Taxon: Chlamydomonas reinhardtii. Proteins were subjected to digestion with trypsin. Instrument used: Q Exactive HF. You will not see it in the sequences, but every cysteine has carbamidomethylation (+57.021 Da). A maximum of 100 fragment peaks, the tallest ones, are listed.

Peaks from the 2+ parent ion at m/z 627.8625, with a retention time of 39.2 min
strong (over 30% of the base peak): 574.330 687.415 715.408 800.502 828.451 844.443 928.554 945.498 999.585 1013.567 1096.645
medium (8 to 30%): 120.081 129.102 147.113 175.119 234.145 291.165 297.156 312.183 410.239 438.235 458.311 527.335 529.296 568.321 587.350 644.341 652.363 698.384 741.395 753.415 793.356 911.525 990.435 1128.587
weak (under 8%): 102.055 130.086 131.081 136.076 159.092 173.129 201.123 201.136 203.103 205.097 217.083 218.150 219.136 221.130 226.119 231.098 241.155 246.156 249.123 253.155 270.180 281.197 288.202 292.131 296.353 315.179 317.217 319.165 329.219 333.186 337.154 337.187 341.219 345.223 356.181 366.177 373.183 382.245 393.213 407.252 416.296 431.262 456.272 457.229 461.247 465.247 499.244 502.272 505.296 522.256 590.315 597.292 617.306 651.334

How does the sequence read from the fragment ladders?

Precursor record: m/z 627.8625 | charge 2+ | neutral mass 1253.710 Da.

For the y series, read from the C-terminus and start from water plus a proton (19.018):
y1 175.119: +156.101 = R
y3 333.186: +158.067 = possibly A + S, or G + T
y4 461.247: +128.061 = Q
y5 574.330: +113.083 = L/I
y6 687.415: +113.085 = L/I
y7 800.502: +113.087 = L/I
y8 928.554: +128.052 = Q
y9 999.585: +71.031 = A
y10 1096.645: +97.060 = P
MH+ - last y ion: 158.07 = possibly A + S, or G + T

What the steps support is [158.07 Da]PAQLLLQ[158.067 Da]R; they leave the rest open. L = Leu or Ile.

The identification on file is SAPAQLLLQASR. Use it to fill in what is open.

158.07 Da is SA, whose residues add up to 158.069.
158.067 Da is AS, whose residues add up to 158.069.
The peptide's calculated mass is 1253.709 Da.

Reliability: 99%
Matched peaks:
* 131.081 = a2
* 175.119 = y1
* 297.156 = int PAQ
* 315.179 = y3-H2O
* 333.186 = y3
* 410.239 = int PAQL
* 456.272 = y8-NH3 2+
* 461.247 = y4
* 574.330 = y5
* 687.415 = y6
* 800.502 = y7
* 911.525 = y8-NH3
* 928.554 = y8
* 999.585 = y9
* 1096.645 = y10